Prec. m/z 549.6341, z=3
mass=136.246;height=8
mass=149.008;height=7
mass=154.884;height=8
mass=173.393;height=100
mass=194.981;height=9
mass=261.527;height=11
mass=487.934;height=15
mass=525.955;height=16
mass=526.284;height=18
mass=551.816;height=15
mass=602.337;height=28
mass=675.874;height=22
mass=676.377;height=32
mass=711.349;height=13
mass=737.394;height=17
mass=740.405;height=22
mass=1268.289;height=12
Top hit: APQFTGGGIVHGPRPR
Reliability: 60%
Observed mass: 1645.880 Da
Peak identities:
mz,ion
551.816,y11²⁺
602.337,y12²⁺ +T
675.874,y13²⁺ +F
525.955,y15³⁺ +PQ
676.377,y13²⁺ isotope

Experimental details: Sample from Ferrimicrobium acidiphilum DSM 19497. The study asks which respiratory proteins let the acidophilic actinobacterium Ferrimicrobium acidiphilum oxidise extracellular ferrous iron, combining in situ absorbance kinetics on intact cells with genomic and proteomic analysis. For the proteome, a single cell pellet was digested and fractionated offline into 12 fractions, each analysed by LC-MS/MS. Sample details: run type: fraction series; strain: DSM 19497; material: cells; fraction: basic reverse phase fraction 11. Proteins were cut into peptides with trypsin. Data were collected with HCD fragmentation on Orbitrap Fusion.